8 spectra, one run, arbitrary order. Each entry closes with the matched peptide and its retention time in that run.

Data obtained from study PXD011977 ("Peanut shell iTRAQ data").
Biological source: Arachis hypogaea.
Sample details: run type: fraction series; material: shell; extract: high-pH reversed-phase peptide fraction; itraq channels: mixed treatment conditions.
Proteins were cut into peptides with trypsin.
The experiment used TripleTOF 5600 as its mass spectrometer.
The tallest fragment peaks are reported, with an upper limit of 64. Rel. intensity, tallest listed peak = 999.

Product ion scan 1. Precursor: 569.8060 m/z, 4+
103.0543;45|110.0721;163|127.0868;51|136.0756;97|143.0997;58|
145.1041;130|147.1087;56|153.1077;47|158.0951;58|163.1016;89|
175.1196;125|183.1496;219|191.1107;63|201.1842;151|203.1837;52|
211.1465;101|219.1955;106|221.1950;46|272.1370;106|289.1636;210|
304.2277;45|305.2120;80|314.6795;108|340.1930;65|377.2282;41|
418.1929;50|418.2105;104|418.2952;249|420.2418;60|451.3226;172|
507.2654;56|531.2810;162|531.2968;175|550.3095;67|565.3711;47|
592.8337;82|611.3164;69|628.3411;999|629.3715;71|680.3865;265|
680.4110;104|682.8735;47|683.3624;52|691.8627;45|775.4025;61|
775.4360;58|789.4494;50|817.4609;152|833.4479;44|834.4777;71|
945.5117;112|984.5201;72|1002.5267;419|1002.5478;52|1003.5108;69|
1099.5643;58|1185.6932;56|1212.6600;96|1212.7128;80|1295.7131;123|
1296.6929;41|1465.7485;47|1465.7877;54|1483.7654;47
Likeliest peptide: [+304.2054]-IFDHQGPLTSTFPIENR
P(correct): 99%
Also possible: -
Fragment matches:
103.0543;45 ?|110.0721;163 imm. H|127.0868;51 ?|136.0756;97 ?|143.0997;58 ?|
145.1041;130 ?|147.1087;56 ?|153.1077;47 ?|158.0951;58 y1-NH3|163.1016;89 ?|
175.1196;125 y1|183.1496;219 ?|191.1107;63 ?|201.1842;151 ?|203.1837;52 ?|
211.1465;101 ?|219.1955;106 ?|221.1950;46 ?|272.1370;106 y2-NH3|289.1636;210 y2|
304.2277;45 ?|305.2120;80 whole tag|314.6795;108 y5 2+|340.1930;65 ?|377.2282;41 ?|
418.1929;50 ?|418.2105;104 y3|418.2952;249 b1|420.2418;60 ?|451.3226;172 ?|
507.2654;56 ?|531.2810;162 y4|531.2968;175 ?|550.3095;67 ?|565.3711;47 b2|
592.8337;82 ?|611.3164;69 y5-NH3|628.3411;999 y5|629.3715;71 ?|680.3865;265 b3|
680.4110;104 ?|682.8735;47 ?|683.3624;52 ?|691.8627;45 b10-H2O 2+|775.4025;61 y6|
775.4360;58 ?|789.4494;50 ?|817.4609;152 b4|833.4479;44 ?|834.4777;71 ?|
945.5117;112 b5|984.5201;72 b6-H2O|1002.5267;419 b6|1002.5478;52 ?|1003.5108;69 ?|
1099.5643;58 b7|1185.6932;56 ?|1212.6600;96 b8|1212.7128;80 ?|1295.7131;123 b9-H2O|
1296.6929;41 b9-NH3|1465.7485;47 ?|1465.7877;54 ?|1483.7654;47 b11-H2O
tR = 32.7 min

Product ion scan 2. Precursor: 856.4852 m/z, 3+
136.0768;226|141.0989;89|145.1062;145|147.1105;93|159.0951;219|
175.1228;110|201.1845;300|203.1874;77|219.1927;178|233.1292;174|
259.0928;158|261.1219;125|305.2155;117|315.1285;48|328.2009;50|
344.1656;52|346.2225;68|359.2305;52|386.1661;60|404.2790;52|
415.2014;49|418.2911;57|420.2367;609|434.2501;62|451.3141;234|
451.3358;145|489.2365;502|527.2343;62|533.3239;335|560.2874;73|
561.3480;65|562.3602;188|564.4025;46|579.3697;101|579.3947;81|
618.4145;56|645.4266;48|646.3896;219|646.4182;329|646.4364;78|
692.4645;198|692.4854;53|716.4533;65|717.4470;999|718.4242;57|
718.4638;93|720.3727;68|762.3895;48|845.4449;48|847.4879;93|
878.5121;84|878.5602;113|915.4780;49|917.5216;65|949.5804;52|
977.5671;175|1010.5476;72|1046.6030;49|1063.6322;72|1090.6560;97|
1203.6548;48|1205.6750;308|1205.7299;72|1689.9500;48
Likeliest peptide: [+304.2054]-DILAPYLDVAENAWLQK[+304.2054]
P(correct): 99%
Also possible: -
Fragment matches:
136.0768;226 imm. Y|141.0989;89 ?|145.1062;145 ?|147.1105;93 ?|159.0951;219 ?|
175.1228;110 ?|201.1845;300 ?|203.1874;77 ?|219.1927;178 ?|233.1292;174 internal-PY-CO|
259.0928;158 ?|261.1219;125 internal-PY|305.2155;117 whole tag|315.1285;48 internal-AEN|328.2009;50 ?|
344.1656;52 ?|346.2225;68 ?|359.2305;52 ?|386.1661;60 internal-AENA|404.2790;52 ?|
415.2014;49 ?|418.2911;57 ?|420.2367;609 b1|434.2501;62 ?|451.3141;234 y1|
451.3358;145 ?|489.2365;502 internal-PYLD|527.2343;62 ?|533.3239;335 b2|560.2874;73 ?|
561.3480;65 ?|562.3602;188 y2-NH3|564.4025;46 ?|579.3697;101 y2|579.3947;81 ?|
618.4145;56 a3|645.4266;48 ?|646.3896;219 ?|646.4182;329 b3|646.4364;78 ?|
692.4645;198 y3|692.4854;53 ?|716.4533;65 ?|717.4470;999 b4|718.4242;57 ?|
718.4638;93 ?|720.3727;68 ?|762.3895;48 ?|845.4449;48 ?|847.4879;93 ?|
878.5121;84 ?|878.5602;113 ?|915.4780;49 ?|917.5216;65 ?|949.5804;52 y5|
977.5671;175 b6|1010.5476;72 ?|1046.6030;49 y6-NH3|1063.6322;72 y6|1090.6560;97 b7|
1203.6548;48 ?|1205.6750;308 b8|1205.7299;72 ?|1689.9500;48 ?
tR = 56.7 min

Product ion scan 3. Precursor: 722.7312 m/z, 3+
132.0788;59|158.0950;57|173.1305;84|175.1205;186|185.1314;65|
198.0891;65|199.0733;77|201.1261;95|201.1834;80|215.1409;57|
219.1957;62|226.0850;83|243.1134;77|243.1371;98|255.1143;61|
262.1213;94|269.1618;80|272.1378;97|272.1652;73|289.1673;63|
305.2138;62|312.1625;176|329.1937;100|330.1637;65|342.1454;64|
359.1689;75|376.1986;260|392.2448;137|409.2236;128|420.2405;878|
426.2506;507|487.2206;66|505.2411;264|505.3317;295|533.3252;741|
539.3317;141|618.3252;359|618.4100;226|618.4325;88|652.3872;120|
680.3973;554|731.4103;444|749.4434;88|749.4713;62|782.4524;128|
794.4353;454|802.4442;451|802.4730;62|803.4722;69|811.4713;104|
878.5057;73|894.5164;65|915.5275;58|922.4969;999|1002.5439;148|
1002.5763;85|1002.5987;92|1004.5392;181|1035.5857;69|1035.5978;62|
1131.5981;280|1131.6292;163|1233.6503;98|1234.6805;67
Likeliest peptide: [+304.2054]-DLFNQIESLALLESNR
P(correct): 99%
Also possible: -
Fragment matches:
132.0788;59 ?|158.0950;57 y1-NH3|173.1305;84 internal-SL-CO|175.1205;186 y1|185.1314;65 internal-LA|
198.0891;65 ?|199.0733;77 ?|201.1261;95 internal-SL|201.1834;80 ?|215.1409;57 internal-IE-CO|
219.1957;62 ?|226.0850;83 ?|243.1134;77 ?|243.1371;98 internal-IE|255.1143;61 ?|
262.1213;94 internal-FN|269.1618;80 ?|272.1378;97 y2-NH3|272.1652;73 ?|289.1673;63 y2|
305.2138;62 whole tag|312.1625;176 ?|329.1937;100 ?|330.1637;65 ?|342.1454;64 ?|
359.1689;75 y3-NH3|376.1986;260 y3|392.2448;137 a1|409.2236;128 ?|420.2405;878 b1|
426.2506;507 ?|487.2206;66 y4-H2O|505.2411;264 y4|505.3317;295 a2|533.3252;741 b2|
539.3317;141 ?|618.3252;359 y5|618.4100;226 ?|618.4325;88 ?|652.3872;120 a3|
680.3973;554 b3|731.4103;444 y6|749.4434;88 ?|749.4713;62 ?|782.4524;128 ?|
794.4353;454 b4|802.4442;451 y7|802.4730;62 ?|803.4722;69 ?|811.4713;104 ?|
878.5057;73 ?|894.5164;65 ?|915.5275;58 y8|922.4969;999 b5|1002.5439;148 y9|
1002.5763;85 ?|1002.5987;92 ?|1004.5392;181 ?|1035.5857;69 b6|1035.5978;62 ?|
1131.5981;280 y10|1131.6292;163 ?|1233.6503;98 b8-H2O|1234.6805;67 ?
Likely co-fragmented peptide: [+304.2054]-SILMEGSLVETQSILEAGSVLPPGR, charge 4, m/z 722.65; its peaks: y3 = 329.1937, y4 = 426.2506, y5 = 539.3317, y8 = 782.4524, b5 = 878.5057
tR = 56.2 min

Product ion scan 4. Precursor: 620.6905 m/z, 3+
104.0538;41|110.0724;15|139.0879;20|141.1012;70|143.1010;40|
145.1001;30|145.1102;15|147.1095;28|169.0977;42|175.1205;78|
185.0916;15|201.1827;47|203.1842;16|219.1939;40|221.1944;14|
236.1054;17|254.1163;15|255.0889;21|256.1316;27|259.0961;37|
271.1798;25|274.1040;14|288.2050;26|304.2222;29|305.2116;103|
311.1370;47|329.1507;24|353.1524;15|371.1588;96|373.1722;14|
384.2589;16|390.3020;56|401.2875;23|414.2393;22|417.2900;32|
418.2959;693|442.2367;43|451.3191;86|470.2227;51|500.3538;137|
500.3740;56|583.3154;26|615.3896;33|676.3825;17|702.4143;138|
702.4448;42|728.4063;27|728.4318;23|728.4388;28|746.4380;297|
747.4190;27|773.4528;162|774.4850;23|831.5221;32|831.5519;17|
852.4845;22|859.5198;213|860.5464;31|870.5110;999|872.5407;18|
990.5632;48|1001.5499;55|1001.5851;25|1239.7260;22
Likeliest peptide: [+304.2054]-IPSSGLMPASDVLIR
P(correct): 99%
Also possible: -
Fragment matches:
104.0538;41 imm. M|110.0724;15 ?|139.0879;20 ?|141.1012;70 internal-PA-CO|143.1010;40 ?|
145.1001;30 ?|145.1102;15 ?|147.1095;28 ?|169.0977;42 internal-PA|175.1205;78 y1|
185.0916;15 internal-PS|201.1827;47 ?|203.1842;16 ?|219.1939;40 ?|221.1944;14 ?|
236.1054;17 ?|254.1163;15 ?|255.0889;21 ?|256.1316;27 internal-PAS|259.0961;37 ?|
271.1798;25 y2-NH3|274.1040;14 internal-ASD|288.2050;26 y2|304.2222;29 ?|305.2116;103 whole tag|
311.1370;47 ?|329.1507;24 ?|353.1524;15 ?|371.1588;96 internal-PASD|373.1722;14 internal-ASDV|
384.2589;16 y3-NH3|390.3020;56 a1|401.2875;23 y3|414.2393;22 ?|417.2900;32 ?|
418.2959;693 b1|442.2367;43 ?|451.3191;86 ?|470.2227;51 internal-PASDV|500.3538;137 y4|
500.3740;56 ?|583.3154;26 ?|615.3896;33 y5|676.3825;17 ?|702.4143;138 y6|
702.4448;42 ?|728.4063;27 ?|728.4318;23 b5-H2O|728.4388;28 ?|746.4380;297 b5|
747.4190;27 ?|773.4528;162 y7|774.4850;23 ?|831.5221;32 a6|831.5519;17 ?|
852.4845;22 y8-H2O|859.5198;213 b6|860.5464;31 ?|870.5110;999 y8|872.5407;18 ?|
990.5632;48 b7|1001.5499;55 y9|1001.5851;25 ?|1239.7260;22 ?
tR = 33.9 min

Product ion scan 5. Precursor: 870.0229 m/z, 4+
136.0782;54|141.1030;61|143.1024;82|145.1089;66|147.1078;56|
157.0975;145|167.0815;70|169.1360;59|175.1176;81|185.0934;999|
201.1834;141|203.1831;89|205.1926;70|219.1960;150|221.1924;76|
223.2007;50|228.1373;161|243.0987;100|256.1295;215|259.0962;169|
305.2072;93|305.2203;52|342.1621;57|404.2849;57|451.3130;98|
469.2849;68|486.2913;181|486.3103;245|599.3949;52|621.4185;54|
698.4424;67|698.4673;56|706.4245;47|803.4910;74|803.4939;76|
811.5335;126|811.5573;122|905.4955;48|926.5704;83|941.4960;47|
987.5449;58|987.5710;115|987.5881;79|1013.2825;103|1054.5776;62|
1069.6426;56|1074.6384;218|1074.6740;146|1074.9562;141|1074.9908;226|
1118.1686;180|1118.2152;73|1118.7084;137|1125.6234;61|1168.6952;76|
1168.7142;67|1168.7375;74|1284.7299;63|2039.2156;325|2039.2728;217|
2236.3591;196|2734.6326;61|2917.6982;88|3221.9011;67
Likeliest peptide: [+42.0106]-AAAPSPSSVK[+304.2054]PVPLLK[+304.2054]DELDIVIPTIR
P(correct): 99%
Also possible: -
Fragment matches:
136.0782;54 ?|141.1030;61 ?|143.1024;82 ?|145.1089;66 ?|147.1078;56 ?|
157.0975;145 a2|167.0815;70 b2-H2O|169.1360;59 ?|175.1176;81 y1|185.0934;999 b2|
201.1834;141 ?|203.1831;89 ?|205.1926;70 ?|219.1960;150 ?|221.1924;76 ?|
223.2007;50 ?|228.1373;161 a3|243.0987;100 ?|256.1295;215 b3|259.0962;169 ?|
305.2072;93 ?|305.2203;52 ?|342.1621;57 ?|404.2849;57 ?|451.3130;98 ?|
469.2849;68 y4-NH3|486.2913;181 ?|486.3103;245 y4|599.3949;52 y5|621.4185;54 ?|
698.4424;67 ?|698.4673;56 y6|706.4245;47 ?|803.4910;74 internal-PSSVK[+304.2054]|803.4939;76 ?|
811.5335;126 y7|811.5573;122 ?|905.4955;48 ?|926.5704;83 y8|941.4960;47 ?|
987.5449;58 ?|987.5710;115 ?|987.5881;79 ?|1013.2825;103 y22 3+|1054.5776;62 ?|
1069.6426;56 y16 2+|1074.6384;218 y24 3+|1074.6740;146 ?|1074.9562;141 ?|1074.9908;226 ?|
1118.1686;180 y17 2+|1118.2152;73 ?|1118.7084;137 ?|1125.6234;61 ?|1168.6952;76 y10|
1168.7142;67 ?|1168.7375;74 ?|1284.7299;63 ?|2039.2156;325 y15|2039.2728;217 ?|
2236.3591;196 ?|2734.6326;61 ?|2917.6982;88 ?|3221.9011;67 y24
tR = 53.8 min

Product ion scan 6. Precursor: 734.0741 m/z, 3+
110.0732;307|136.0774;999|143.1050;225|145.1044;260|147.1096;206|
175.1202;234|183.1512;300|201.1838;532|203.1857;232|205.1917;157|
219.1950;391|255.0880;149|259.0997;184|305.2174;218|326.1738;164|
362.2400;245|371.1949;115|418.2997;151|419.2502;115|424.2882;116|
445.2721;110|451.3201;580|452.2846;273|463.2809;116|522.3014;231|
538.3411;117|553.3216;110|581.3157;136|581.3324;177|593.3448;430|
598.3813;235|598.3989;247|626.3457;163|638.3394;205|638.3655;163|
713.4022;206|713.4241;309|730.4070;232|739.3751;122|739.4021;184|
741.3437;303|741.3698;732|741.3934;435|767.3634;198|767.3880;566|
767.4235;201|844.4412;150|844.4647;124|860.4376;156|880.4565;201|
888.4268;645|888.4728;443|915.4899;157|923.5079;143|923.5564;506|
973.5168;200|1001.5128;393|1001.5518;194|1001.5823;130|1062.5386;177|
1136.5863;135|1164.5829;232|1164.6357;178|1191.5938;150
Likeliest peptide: [+304.2054]-GTYDFLYLPIDFK[+304.2054]
P(correct): 99%
Also possible: -
Fragment matches:
110.0732;307 ?|136.0774;999 imm. Y|143.1050;225 ?|145.1044;260 ?|147.1096;206 ?|
175.1202;234 ?|183.1512;300 ?|201.1838;532 ?|203.1857;232 ?|205.1917;157 ?|
219.1950;391 ?|255.0880;149 ?|259.0997;184 ?|305.2174;218 ?|326.1738;164 ?|
362.2400;245 b1|371.1949;115 ?|418.2997;151 ?|419.2502;115 ?|424.2882;116 ?|
445.2721;110 b2-H2O|451.3201;580 y1|452.2846;273 ?|463.2809;116 b2|522.3014;231 ?|
538.3411;117 ?|553.3216;110 ?|581.3157;136 ?|581.3324;177 ?|593.3448;430 ?|
598.3813;235 y2|598.3989;247 ?|626.3457;163 b3|638.3394;205 ?|638.3655;163 ?|
713.4022;206 ?|713.4241;309 y3|730.4070;232 ?|739.3751;122 ?|739.4021;184 ?|
741.3437;303 ?|741.3698;732 b4|741.3934;435 ?|767.3634;198 ?|767.3880;566 ?|
767.4235;201 ?|844.4412;150 ?|844.4647;124 ?|860.4376;156 ?|880.4565;201 ?|
888.4268;645 b5|888.4728;443 ?|915.4899;157 ?|923.5079;143 ?|923.5564;506 y5|
973.5168;200 ?|1001.5128;393 b6|1001.5518;194 ?|1001.5823;130 ?|1062.5386;177 ?|
1136.5863;135 a7|1164.5829;232 b7|1164.6357;178 ?|1191.5938;150 ?
tR = 54.8 min

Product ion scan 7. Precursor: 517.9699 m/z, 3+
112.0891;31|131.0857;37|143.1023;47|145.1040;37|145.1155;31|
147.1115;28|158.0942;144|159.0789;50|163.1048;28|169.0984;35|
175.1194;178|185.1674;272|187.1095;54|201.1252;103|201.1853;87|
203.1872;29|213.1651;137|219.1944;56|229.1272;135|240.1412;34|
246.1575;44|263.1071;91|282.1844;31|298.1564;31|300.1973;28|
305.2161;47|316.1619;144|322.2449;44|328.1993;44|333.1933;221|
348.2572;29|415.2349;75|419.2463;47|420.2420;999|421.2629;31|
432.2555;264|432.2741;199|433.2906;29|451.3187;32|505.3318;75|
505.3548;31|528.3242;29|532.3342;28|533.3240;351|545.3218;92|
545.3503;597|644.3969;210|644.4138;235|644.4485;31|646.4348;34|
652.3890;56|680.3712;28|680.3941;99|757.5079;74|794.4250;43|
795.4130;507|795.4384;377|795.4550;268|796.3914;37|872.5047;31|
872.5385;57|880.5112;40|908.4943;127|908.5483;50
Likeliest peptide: [+304.2054]-DLFDIVIVSAR
P(correct): 90%
Also possible: -
Fragment matches:
112.0891;31 ?|131.0857;37 ?|143.1023;47 ?|145.1040;37 ?|145.1155;31 ?|
147.1115;28 ?|158.0942;144 y1-NH3|159.0789;50 ?|163.1048;28 ?|169.0984;35 internal-VS-H2O|
175.1194;178 y1|185.1674;272 ?|187.1095;54 internal-VS|201.1252;103 ?|201.1853;87 ?|
203.1872;29 ?|213.1651;137 ?|219.1944;56 ?|229.1272;135 y2-NH3|240.1412;34 ?|
246.1575;44 y2|263.1071;91 ?|282.1844;31 ?|298.1564;31 ?|300.1973;28 ?|
305.2161;47 whole tag|316.1619;144 y3-NH3|322.2449;44 ?|328.1993;44 ?|333.1933;221 y3|
348.2572;29 ?|415.2349;75 y4-NH3|419.2463;47 ?|420.2420;999 b1|421.2629;31 ?|
432.2555;264 y4|432.2741;199 ?|433.2906;29 ?|451.3187;32 ?|505.3318;75 a2|
505.3548;31 ?|528.3242;29 y5-NH3|532.3342;28 ?|533.3240;351 b2|545.3218;92 ?|
545.3503;597 y5|644.3969;210 ?|644.4138;235 y6|644.4485;31 ?|646.4348;34 ?|
652.3890;56 a3|680.3712;28 ?|680.3941;99 b3|757.5079;74 y7|794.4250;43 ?|
795.4130;507 b4|795.4384;377 ?|795.4550;268 ?|796.3914;37 ?|872.5047;31 y8|
872.5385;57 ?|880.5112;40 a5|908.4943;127 b5|908.5483;50 ?
tR = 49.1 min

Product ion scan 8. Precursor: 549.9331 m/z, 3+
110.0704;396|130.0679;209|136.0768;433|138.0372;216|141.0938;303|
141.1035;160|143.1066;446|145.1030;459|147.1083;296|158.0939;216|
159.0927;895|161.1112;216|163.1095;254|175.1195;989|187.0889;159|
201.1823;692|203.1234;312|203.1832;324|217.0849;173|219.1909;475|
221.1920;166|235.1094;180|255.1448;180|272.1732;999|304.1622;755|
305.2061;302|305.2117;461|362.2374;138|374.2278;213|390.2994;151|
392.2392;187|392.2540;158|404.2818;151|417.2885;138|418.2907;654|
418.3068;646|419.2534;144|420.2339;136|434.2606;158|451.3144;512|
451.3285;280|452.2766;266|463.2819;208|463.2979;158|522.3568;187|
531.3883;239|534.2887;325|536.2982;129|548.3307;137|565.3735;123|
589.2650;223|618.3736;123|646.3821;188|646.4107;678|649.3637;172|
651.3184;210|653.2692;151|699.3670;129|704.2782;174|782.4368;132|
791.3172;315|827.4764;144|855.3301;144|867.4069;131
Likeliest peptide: [+304.2054]-LLDFSDSM[+15.9949]DER
P(correct): 99%
Also possible: -
Fragment matches:
110.0704;396 ?|130.0679;209 ?|136.0768;433 ?|138.0372;216 ?|141.0938;303 ?|
141.1035;160 ?|143.1066;446 ?|145.1030;459 ?|147.1083;296 ?|158.0939;216 y1-NH3|
159.0927;895 ?|161.1112;216 ?|163.1095;254 ?|175.1195;989 y1|187.0889;159 ?|
201.1823;692 ?|203.1234;312 ?|203.1832;324 ?|217.0849;173 ?|219.1909;475 ?|
221.1920;166 ?|235.1094;180 ?|255.1448;180 ?|272.1732;999 ?|304.1622;755 y2|
305.2061;302 ?|305.2117;461 whole tag|362.2374;138 ?|374.2278;213 ?|390.2994;151 a1|
392.2392;187 ?|392.2540;158 ?|404.2818;151 ?|417.2885;138 ?|418.2907;654 b1|
418.3068;646 ?|419.2534;144 ?|420.2339;136 ?|434.2606;158 ?|451.3144;512 ?|
451.3285;280 ?|452.2766;266 ?|463.2819;208 ?|463.2979;158 ?|522.3568;187 ?|
531.3883;239 b2|534.2887;325 ?|536.2982;129 ?|548.3307;137 ?|565.3735;123 ?|
589.2650;223 ?|618.3736;123 ?|646.3821;188 ?|646.4107;678 b3|649.3637;172 ?|
651.3184;210 ?|653.2692;151 ?|699.3670;129 ?|704.2782;174 ?|782.4368;132 ?|
791.3172;315 y7-CH4SO|827.4764;144 ?|855.3301;144 y7|867.4069;131 ?
tR = 27.3 min